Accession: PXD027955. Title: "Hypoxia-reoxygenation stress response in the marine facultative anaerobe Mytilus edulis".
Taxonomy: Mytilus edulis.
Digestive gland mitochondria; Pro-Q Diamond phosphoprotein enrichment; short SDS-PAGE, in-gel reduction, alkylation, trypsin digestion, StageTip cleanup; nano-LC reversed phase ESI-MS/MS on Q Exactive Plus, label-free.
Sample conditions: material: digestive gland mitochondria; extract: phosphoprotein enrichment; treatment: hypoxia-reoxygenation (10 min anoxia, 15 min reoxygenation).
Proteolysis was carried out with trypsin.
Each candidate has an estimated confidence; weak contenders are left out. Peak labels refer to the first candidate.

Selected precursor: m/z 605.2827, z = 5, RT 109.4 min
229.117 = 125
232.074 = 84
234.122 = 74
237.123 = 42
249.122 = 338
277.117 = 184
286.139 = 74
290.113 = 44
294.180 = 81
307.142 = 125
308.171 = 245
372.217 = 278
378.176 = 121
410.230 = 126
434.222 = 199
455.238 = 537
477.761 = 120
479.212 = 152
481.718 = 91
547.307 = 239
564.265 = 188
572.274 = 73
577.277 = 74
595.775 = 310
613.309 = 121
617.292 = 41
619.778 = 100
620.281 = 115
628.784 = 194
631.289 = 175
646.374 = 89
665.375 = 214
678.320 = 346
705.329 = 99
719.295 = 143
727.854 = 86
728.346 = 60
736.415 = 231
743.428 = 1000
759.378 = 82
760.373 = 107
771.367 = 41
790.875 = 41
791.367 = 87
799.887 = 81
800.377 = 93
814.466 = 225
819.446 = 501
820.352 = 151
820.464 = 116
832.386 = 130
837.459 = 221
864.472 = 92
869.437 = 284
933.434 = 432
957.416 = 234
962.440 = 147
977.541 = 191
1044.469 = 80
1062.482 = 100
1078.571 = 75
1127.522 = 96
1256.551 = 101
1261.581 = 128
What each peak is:
- y2, 307.142
- y3, 378.176
- y5, 577.277
- y6, 705.329
- y7, 820.352
- y8, 957.416
- y8 2+, 479.212
- y10, 1127.522
- y10 2+, 564.265
- y11, 1256.551
- y11 2+, 628.784
- y12 2+, 678.320
- y13 2+, 727.854
- y14 2+, 771.367
- y15 2+, 799.887
- b5, 613.309
- b6, 760.373
- b8, 962.440
- b8 2+, 481.718
- b10 2+, 595.775
- b11, 1261.581
- b11 2+, 631.289
- y2-NH3, 290.113
- y11-H2O 2+, 619.778
- y11-NH3 2+, 620.281
- y15-H2O 2+, 790.875
- y15-NH3 2+, 791.367
- internal VEG, 286.139
- internal GLH, 308.171
What it could be:
1. KHEAFFSDLDAYGSVVEGLHDQAQAC(cam)K: 0.90
Modifications: carbamidomethylation on C26
Molecular formula: C132H196N36O44S
Precursor mass error: -5.1 ppm
Bond coverage: 17 of 26
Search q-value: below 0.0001
Protein match: SPTA (MEDL_68691, A0A8S3VPY6)
Protein positions: 971-997
Taxon: Mytilus edulis
Order not fixed by the main ion series: K1-F5, S7-D8, L9-D10, G18-L19, A23-Q24, C26-K27